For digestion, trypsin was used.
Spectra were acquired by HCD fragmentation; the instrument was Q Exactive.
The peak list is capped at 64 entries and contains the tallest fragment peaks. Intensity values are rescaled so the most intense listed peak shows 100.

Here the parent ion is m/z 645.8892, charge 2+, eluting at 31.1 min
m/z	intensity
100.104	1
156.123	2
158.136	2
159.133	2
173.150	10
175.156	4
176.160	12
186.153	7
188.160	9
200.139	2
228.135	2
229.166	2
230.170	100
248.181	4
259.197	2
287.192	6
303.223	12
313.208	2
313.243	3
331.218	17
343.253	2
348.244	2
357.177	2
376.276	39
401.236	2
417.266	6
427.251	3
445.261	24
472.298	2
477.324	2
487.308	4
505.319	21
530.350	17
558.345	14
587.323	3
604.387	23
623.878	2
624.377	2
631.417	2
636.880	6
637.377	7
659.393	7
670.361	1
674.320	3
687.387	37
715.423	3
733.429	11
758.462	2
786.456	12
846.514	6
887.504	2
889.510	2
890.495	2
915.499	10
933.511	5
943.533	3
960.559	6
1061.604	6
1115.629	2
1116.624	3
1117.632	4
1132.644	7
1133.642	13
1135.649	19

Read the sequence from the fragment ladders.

The precursor, m/z 645.8892 with charge state 2+, has neutral mass 1289.764 Da.

y ladder from the C-terminus, baseline water + proton = 19.018:
y1 376.276: +357.258 = K(+229.16)
y2 505.319: +129.043 = E
y3 604.387: +99.068 = V
y4 733.429: +129.042 = E
y5 846.514: +113.085 = L/I
y6 960.559: +114.045 = N
Mass difference, last y ion to MH+: 330.21 = T with the terminal +229.16

Take a proton (1.007) as the start and read the b series from the N-terminus:
b1 331.218: +330.211 = T with the terminal +229.16
b2 445.261: +114.043 = N
b3 558.345: +113.084 = L/I
b4 687.387: +129.042 = E
b5 786.456: +99.069 = V
b6 915.499: +129.043 = E
Last b ion to whole peptide (MH+, less water): 357.26 = K(+229.16)

The peptide (tmt)-TNLEVEK(tmt) is the match, with a theoretical mass of 1289.760 Da. The ladders do not distinguish L from I.

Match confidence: near certain
Fragment matches:
m/z 200.14: internal NL-CO
m/z 228.14: internal NL
m/z 230.17: whole tag
m/z 303.22: a1
m/z 331.22: b1
m/z 357.18: internal NLE
m/z 376.28: y1
m/z 417.27: a2
m/z 427.25: b2-H2O
m/z 445.26: b2
m/z 487.31: y2-H2O
m/z 505.32: y2
m/z 530.35: a3
m/z 558.35: b3
m/z 604.39: y3
m/z 636.88: precursor-H2O++
m/z 637.38: precursor-NH3++
m/z 659.39: a4
m/z 670.36: b4-NH3
m/z 687.39: b4
m/z 715.42: y4-H2O
m/z 733.43: y4
m/z 758.46: a5
m/z 786.46: b5
m/z 846.51: y5
m/z 887.50: a6
m/z 915.50: b6
m/z 943.53: y6-NH3
m/z 960.56: y6